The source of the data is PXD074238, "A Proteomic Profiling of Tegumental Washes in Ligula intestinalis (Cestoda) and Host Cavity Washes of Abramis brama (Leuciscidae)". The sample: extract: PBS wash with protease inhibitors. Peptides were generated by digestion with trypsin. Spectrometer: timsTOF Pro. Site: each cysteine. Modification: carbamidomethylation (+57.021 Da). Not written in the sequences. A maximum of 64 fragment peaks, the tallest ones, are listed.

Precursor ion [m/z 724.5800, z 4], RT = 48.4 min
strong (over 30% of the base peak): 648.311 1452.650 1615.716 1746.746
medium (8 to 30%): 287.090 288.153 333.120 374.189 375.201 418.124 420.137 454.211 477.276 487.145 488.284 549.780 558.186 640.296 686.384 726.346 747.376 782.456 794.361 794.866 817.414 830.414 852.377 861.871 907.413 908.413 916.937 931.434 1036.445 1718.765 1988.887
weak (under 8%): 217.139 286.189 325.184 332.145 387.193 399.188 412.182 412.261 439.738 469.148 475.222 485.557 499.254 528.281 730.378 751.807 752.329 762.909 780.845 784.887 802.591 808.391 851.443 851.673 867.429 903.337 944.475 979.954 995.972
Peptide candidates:
1. IGDTWTRPHDTGDYMLECVCLGNGK (confidence 90%)
Modified residues: only the fixed ones
Chemical formula: C122H187N35O41S3
Calculated monoisotopic mass: 2894.2786 Da
Error: +4.2 ppm
Cleavages seen: 11 of 24
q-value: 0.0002
Stretches of unproven order: I1-T4, W5-R7, P8-D13, G22-K25
Annotation: y4 = 375.20 | y5 = 488.28 | y6 = 648.31 | y7 = 747.38 | y7²⁺ = 374.19 | y8 = 907.41 | y8²⁺ = 454.21 | y9 = 1036.45 | b4 = 387.19 | b7 = 830.41 | b13 = 1452.65 | b14 = 1615.72 | b15 = 1746.75 | b17 = 1988.89 | a15 = 1718.77 | int. CVC = 420.14 | y8 iso1 = 908.41